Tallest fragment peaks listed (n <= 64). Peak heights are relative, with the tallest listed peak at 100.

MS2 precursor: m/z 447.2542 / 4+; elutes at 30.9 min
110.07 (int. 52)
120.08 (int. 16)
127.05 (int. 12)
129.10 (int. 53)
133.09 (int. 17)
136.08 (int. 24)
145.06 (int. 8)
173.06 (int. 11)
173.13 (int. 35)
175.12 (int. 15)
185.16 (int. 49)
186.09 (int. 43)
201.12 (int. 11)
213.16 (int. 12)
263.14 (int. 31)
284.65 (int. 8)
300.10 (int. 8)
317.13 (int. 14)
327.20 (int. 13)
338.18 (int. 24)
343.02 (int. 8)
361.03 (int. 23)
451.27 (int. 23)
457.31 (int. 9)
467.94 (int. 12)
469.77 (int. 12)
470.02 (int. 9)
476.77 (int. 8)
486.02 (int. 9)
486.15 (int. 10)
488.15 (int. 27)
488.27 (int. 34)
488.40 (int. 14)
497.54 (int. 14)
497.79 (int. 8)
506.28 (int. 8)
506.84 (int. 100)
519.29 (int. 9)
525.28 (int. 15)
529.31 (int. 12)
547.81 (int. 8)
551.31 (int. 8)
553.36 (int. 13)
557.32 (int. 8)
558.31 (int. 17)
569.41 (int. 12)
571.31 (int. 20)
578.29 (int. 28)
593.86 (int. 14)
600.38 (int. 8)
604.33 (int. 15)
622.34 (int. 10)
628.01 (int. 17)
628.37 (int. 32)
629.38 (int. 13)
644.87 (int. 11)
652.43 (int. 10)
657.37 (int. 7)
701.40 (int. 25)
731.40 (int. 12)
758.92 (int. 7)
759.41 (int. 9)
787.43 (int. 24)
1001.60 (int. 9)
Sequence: LVGDGGTGKTTFVKRHL (confident, 99%)
Mods: none; Theoretical neutral mass: 1784.9897 Da; Precursor error: -1.1 ppm; Matched intensity: 25%; Cleavages seen: 9 of 16; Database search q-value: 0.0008; Protein match: GTP-binding nuclear protein Ran (RAN, P62826); Location: 15-31; Protein's organism: Homo sapiens; Measured neutral mass: 1784.988 Da; Order taken from the database: G5-T7, G8-K9, T10-F12, K14-R15, H16-L17
Marked peaks:
110.07 (int. 52) "imm H"
120.08 (int. 16) "imm F"
127.05 (int. 12) "none"
129.10 (int. 53) "none"
133.09 (int. 17) "none"
136.08 (int. 24) "none"
145.06 (int. 8) "none"
173.06 (int. 11) "none"
173.13 (int. 35) "none"
175.12 (int. 15) "none"
185.16 (int. 49) "a2"
186.09 (int. 43) "none"
201.12 (int. 11) "none"
213.16 (int. 12) "b2"
263.14 (int. 31) "none"
284.65 (int. 8) "none"
300.10 (int. 8) "none"
317.13 (int. 14) "none"
327.20 (int. 13) "none"
338.18 (int. 24) "none"
343.02 (int. 8) "none"
361.03 (int. 23) "none"
451.27 (int. 23) "none"
457.31 (int. 9) "none"
467.94 (int. 12) "y13+++"
469.77 (int. 12) "none"
470.02 (int. 9) "none"
476.77 (int. 8) "none"
486.02 (int. 9) "none"
486.15 (int. 10) "none"
488.15 (int. 27) "none"
488.27 (int. 34) "none"
488.40 (int. 14) "none"
497.54 (int. 14) "none"
497.79 (int. 8) "none"
506.28 (int. 8) "y14+++"
506.84 (int. 100) "none"
519.29 (int. 9) "none"
525.28 (int. 15) "y15+++"
529.31 (int. 12) "none"
547.81 (int. 8) "none"
551.31 (int. 8) "none"
553.36 (int. 13) "y4"
557.32 (int. 8) "none"
558.31 (int. 17) "y16+++"
569.41 (int. 12) "none"
571.31 (int. 20) "none"
578.29 (int. 28) "none"
593.86 (int. 14) "y10++"
600.38 (int. 8) "none"
604.33 (int. 15) "none"
622.34 (int. 10) "none"
628.01 (int. 17) "none"
628.37 (int. 32) "none"
629.38 (int. 13) "none"
644.87 (int. 11) "none"
652.43 (int. 10) "y5"
657.37 (int. 7) "none"
701.40 (int. 25) "y13++"
731.40 (int. 12) "none"
758.92 (int. 7) "y14++"
759.41 (int. 9) "b15++"
787.43 (int. 24) "y15++"
1001.60 (int. 9) "y8"

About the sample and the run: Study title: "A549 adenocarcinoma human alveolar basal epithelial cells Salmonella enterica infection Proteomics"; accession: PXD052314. The study covers Escherichia coli and Homo sapiens. Conditions of this sample: strain: A549; material: cells. A protease was not used on the sample before the peptides were measured. MS instrument: Orbitrap Exploris 480 | fragmentation: HCD.